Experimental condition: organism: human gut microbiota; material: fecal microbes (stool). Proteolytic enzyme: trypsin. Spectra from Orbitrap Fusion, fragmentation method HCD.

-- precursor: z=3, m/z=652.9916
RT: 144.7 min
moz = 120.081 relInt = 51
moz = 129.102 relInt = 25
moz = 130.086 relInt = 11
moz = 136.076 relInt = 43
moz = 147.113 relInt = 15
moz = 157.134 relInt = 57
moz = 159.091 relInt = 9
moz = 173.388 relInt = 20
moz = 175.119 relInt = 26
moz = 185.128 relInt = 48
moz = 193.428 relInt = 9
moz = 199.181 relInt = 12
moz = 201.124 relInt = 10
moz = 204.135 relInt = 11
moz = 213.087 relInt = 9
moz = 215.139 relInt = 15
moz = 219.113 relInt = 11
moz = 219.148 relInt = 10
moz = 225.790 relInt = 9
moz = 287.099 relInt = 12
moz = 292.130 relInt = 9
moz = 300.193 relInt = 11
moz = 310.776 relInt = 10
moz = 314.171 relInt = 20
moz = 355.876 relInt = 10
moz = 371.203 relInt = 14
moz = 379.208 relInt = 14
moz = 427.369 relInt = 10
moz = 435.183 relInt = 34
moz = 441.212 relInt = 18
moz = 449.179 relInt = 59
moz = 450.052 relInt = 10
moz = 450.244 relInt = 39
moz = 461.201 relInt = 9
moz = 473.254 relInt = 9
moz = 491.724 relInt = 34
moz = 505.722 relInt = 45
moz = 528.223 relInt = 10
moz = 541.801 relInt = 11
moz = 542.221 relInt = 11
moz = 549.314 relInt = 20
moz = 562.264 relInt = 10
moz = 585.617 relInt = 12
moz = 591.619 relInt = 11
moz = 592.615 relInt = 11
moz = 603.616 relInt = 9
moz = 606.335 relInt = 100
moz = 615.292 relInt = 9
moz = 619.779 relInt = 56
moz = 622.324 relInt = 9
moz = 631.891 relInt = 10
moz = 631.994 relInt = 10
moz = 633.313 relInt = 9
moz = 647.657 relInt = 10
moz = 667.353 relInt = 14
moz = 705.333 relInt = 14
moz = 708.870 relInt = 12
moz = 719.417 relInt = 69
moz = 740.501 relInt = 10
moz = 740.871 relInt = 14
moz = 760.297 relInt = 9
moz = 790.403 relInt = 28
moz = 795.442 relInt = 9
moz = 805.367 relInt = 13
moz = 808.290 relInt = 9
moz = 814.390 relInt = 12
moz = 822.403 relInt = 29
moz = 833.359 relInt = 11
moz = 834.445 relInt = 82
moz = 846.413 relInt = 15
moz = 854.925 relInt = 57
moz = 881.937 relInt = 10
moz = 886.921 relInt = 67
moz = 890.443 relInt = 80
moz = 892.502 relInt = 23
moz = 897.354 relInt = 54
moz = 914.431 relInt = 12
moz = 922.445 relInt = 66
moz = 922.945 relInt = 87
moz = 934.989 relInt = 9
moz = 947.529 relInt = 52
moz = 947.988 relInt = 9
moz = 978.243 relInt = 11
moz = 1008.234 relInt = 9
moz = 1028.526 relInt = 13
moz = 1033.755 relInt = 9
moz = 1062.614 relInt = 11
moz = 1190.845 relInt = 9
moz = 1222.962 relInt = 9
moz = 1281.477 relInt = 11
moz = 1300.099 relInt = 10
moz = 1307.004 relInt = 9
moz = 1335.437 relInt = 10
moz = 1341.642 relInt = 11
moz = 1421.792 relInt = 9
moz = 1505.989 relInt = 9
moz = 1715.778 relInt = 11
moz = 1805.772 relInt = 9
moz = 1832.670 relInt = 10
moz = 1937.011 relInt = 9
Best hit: no confident match
Measured neutral mass: 1955.953 Da